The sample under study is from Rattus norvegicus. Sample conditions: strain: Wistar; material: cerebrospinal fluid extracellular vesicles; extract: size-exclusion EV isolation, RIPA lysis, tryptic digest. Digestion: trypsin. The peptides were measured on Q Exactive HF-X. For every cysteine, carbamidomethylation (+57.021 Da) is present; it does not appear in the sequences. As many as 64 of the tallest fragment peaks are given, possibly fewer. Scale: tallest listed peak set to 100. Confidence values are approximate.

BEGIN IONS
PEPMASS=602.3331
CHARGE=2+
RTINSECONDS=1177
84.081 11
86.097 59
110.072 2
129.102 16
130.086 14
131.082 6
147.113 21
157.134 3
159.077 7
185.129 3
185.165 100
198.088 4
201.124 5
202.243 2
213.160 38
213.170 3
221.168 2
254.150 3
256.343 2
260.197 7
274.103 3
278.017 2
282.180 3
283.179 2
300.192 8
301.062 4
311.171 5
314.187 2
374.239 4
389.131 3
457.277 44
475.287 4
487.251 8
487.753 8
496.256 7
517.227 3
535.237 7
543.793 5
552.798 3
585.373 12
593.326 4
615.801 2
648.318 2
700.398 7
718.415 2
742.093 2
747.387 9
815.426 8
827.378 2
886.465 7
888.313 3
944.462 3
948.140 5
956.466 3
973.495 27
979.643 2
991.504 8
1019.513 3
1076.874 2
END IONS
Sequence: VLSADDKTNIK, probability 99%
PTMs: none
Calculated mass: 1202.6507 Da
Mass error: +0.8 ppm
Share of listed intensity explained: 84%
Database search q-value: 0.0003
Precursor neutral mass: 1202.652 Da
Identified fragments: imm(K-NH3) at 84.081, imm(L/I) at 86.097, y1-H2O at 129.102, y1-NH3 at 130.086, internal-SA-CO at 131.082, y1 at 147.113, internal-SA at 159.077, a2 at 185.165, internal-LS at 201.124, b2 at 213.160, y2 at 260.197, internal-SAD at 274.103, b3-H2O at 282.180, b3 at 300.192, y3 at 374.239, internal-SADD at 389.131, y4-H2O at 457.277, y4 at 475.287, y9-H2O++ at 487.251, y9-H2O++ iso1 at 487.753, y9++ at 496.256, y10-H2O++ at 543.793, y10++ at 552.798, y5-H2O at 585.373, precursor-H2O++ at 593.326, y6-H2O at 700.398, y6 at 718.415, y7-H2O at 815.426, y8-H2O at 886.465, b9 at 944.462, y9-H2O at 973.495, y9 at 991.504